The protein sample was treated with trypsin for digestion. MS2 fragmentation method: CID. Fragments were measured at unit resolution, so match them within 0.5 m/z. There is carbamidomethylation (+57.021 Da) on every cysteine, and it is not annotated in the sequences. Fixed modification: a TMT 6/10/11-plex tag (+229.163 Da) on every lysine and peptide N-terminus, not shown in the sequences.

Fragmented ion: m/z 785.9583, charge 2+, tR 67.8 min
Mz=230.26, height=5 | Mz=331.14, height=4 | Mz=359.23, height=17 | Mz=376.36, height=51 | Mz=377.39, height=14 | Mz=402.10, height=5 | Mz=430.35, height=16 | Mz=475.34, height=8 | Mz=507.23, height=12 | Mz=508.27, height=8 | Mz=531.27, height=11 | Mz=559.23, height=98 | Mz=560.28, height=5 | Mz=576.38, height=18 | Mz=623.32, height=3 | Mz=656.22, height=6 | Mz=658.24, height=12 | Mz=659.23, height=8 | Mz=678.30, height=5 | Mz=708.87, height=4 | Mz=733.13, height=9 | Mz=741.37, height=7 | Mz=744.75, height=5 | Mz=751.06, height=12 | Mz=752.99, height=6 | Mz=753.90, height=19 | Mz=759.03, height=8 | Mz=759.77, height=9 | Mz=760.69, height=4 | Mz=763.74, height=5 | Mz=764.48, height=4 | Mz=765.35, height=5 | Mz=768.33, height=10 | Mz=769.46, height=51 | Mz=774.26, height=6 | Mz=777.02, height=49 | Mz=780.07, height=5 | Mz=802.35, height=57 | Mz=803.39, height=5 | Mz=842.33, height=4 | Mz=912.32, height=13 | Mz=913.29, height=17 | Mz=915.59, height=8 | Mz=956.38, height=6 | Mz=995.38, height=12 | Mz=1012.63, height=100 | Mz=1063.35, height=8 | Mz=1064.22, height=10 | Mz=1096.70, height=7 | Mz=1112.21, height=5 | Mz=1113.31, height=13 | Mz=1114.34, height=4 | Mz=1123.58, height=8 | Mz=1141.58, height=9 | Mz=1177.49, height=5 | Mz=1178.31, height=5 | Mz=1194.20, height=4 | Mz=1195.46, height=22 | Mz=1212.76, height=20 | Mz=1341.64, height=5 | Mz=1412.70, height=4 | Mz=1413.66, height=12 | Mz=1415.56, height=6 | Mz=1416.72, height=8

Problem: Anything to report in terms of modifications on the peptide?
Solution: None.

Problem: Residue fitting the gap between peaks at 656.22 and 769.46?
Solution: The gap amounts to 113.24; the matching residue is leucine or isoleucine (L/I) at residue mass 113.08.

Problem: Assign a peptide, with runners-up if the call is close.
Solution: EAEPLPETVK - 0.99

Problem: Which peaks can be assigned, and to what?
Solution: 331.14 [a(1)], 359.23 [b(1)], 376.36 [y(1)], 377.39 [y(1) isotope], 430.35 [b(2)], 475.34 [y(2)], 507.23 [y(7)++], 531.27 [a(3)], 559.23 [b(3)], 560.28 [b(3) isotope], 576.38 [y(3)], 656.22 [b(4)], 741.37 [a(5)], 769.46 [b(5)], 777.02 [parent-H2O++], 802.35 [y(5)], 803.39 [y(5) isotope], 915.59 [y(6)], 995.38 [b(7)], 1012.63 [y(7)], 1096.70 [b(8)], 1123.58 [y(8)-H2O], 1141.58 [y(8)], 1177.49 [b(9)-H2O], 1195.46 [b(9)], 1212.76 [y(9)]